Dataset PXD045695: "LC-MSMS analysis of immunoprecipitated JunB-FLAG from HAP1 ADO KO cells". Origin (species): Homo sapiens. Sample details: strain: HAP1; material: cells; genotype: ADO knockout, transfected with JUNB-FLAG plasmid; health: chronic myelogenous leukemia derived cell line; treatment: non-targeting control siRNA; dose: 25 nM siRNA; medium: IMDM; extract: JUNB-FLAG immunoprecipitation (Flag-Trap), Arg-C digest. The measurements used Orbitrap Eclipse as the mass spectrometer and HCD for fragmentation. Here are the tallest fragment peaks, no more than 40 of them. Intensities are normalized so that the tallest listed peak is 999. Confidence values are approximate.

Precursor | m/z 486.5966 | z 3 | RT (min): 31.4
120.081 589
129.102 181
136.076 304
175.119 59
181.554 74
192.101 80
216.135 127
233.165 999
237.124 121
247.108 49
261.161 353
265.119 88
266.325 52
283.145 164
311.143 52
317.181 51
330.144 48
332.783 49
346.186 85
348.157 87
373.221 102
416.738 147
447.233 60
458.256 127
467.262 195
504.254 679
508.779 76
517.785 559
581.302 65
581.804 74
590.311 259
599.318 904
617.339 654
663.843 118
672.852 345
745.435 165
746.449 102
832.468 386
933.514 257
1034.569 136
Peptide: LFYTTSKLGTGNR, probability 99%
Formula: C65H104N18O20
Calculated monoisotopic mass: 1456.7674 Da
Matched intensity: 92%
Backbone bonds with an ion: 11 of 12
Protein match: Probable ATP-dependent RNA helicase DHX37 (DHX37, Q8IY37)
Protein positions: 112-124
Fragment matches:
m/z 120.081: imm. F
m/z 136.076: imm. Y
m/z 175.119: y1
m/z 216.135: SK internal
m/z 233.165: a2
m/z 237.124: YT-CO internal
m/z 247.108: YT-H2O internal
m/z 261.161: b2
m/z 265.119: YT internal
m/z 283.145: FY-CO internal
m/z 311.143: FY internal
m/z 317.181: TSK internal
m/z 330.144: GTGN internal
m/z 346.186: y3
m/z 373.221: y7^2
m/z 416.738: y8^2
m/z 447.233: y4
m/z 458.256: y9-H2O^2
m/z 467.262: y9^2
m/z 504.254: y5
m/z 508.779: y10-H2O^2
m/z 517.785: y10^2
m/z 590.311: y11-H2O^2
m/z 599.318: y11^2
m/z 617.339: y6
m/z 663.843: y12-H2O^2
m/z 672.852: y12^2
m/z 745.435: y7
m/z 832.468: y8
m/z 933.514: y9
m/z 1034.569: y10